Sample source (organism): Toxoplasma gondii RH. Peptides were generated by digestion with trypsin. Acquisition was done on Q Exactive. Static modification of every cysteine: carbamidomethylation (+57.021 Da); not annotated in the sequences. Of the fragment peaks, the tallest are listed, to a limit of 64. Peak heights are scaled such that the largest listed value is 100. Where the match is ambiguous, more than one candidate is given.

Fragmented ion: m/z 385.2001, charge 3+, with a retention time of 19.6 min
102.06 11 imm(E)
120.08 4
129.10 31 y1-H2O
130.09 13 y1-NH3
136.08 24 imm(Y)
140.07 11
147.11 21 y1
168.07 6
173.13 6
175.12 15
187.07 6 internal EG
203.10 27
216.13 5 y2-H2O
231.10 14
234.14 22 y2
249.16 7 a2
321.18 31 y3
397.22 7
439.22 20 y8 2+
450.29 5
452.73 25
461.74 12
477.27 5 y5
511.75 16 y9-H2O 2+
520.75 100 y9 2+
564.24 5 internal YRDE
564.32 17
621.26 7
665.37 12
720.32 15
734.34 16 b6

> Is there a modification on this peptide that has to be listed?
No, there is none to report.

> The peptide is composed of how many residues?
It contains 10 residues.

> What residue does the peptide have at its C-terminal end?
Lysine (K)

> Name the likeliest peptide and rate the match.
{"LYRDEGVSSK": "firm, 99%"}

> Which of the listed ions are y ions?
y1, y2, y3, y5, y8 and y9.

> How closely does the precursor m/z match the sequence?
Theoretical m/z = 385.1998, thus error = +0.8 ppm.

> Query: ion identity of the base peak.
m/z 520.75 is y9 2+: the last 9 residues (YRDEGVSSK), charge 2+.

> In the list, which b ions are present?
b6.